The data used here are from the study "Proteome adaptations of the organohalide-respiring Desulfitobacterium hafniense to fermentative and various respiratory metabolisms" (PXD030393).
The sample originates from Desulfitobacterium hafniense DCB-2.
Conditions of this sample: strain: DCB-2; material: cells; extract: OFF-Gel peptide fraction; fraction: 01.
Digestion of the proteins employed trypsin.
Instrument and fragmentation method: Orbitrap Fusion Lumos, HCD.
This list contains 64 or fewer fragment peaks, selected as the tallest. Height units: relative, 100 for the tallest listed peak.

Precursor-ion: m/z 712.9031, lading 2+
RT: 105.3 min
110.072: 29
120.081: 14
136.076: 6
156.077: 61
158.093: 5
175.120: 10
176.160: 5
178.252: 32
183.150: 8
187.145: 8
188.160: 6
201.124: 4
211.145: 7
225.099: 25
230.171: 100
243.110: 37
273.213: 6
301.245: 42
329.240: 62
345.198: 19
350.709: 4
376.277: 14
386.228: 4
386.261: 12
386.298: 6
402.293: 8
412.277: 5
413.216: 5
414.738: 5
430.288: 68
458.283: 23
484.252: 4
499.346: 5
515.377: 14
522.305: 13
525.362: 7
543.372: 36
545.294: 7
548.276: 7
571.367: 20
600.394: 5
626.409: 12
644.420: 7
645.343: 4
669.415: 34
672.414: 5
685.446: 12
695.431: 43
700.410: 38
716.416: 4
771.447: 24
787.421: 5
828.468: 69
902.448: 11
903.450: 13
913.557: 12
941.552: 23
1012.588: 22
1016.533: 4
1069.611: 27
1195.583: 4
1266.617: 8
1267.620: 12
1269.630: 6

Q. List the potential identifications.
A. [TMT6plex]-DLLEAGLAGLSH
How sure: 0.99

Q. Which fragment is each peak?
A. 230.171 whole tag, 828.468 b6, 430.288 a2, 156.077 y1, 700.410 b4, 243.110 y2, 543.372 a3, 110.072 imm H, 1069.611 b9, 225.099 y2-H2O, 771.447 b5, 941.552 b7, 458.283 b2, 1012.588 b8, 571.367 b3, 345.198 b1, 913.557 a7, 413.216 y4, 672.414 a4, 201.124 int LS, 484.252 y5